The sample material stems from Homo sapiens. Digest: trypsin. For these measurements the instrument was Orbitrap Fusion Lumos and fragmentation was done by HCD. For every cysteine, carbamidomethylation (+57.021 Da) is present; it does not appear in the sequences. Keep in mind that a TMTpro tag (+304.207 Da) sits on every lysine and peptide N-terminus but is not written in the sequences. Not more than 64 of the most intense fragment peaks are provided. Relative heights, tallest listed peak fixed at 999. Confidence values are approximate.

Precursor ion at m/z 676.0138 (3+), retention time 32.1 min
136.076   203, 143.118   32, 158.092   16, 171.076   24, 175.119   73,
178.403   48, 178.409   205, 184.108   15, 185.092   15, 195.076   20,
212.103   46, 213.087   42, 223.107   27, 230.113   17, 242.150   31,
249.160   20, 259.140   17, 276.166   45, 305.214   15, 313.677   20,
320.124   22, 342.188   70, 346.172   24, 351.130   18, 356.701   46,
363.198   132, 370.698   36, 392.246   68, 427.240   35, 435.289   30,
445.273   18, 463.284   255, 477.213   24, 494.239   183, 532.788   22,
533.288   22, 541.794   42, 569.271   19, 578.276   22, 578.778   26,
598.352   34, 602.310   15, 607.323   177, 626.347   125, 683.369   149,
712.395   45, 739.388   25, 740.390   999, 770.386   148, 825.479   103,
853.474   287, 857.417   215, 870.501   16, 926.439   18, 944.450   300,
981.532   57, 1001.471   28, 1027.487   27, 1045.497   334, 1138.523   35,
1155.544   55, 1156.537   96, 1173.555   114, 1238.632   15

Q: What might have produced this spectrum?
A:
1. SAYGGLQTSSYLMSTR 0.99

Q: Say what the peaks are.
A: 175.119 -> y1; 276.166 -> y2; 363.198 -> y3; 494.239 -> y4; 607.323 -> y5; 770.386 -> y6; 857.417 -> y7; 944.450 -> y8; 1045.497 -> y9; 1173.555 -> y10; 392.246 -> b1; 463.284 -> b2; 626.347 -> b3; 683.369 -> b4; 740.390 -> b5; 853.474 -> b6; 981.532 -> b7; 158.092 -> y1-17; 259.140 -> y2-17; 346.172 -> y3-17; 477.213 -> y4-17; 926.439 -> y8-18; 1027.487 -> y9-18; 1155.544 -> y10-18; 1156.537 -> y10-17; 578.276 -> y10-18(2+); 445.273 -> b2-18; 1238.632 -> b10-18; 435.289 -> a2; 598.352 -> a3; 712.395 -> a5; 825.479 -> a6; 212.103 -> int. QT-18; 230.113 -> int. QT; 242.150 -> int. LQ; 136.076 -> immonium Y; 305.214 -> whole tag; 578.778 -> y10-18(2+) 13C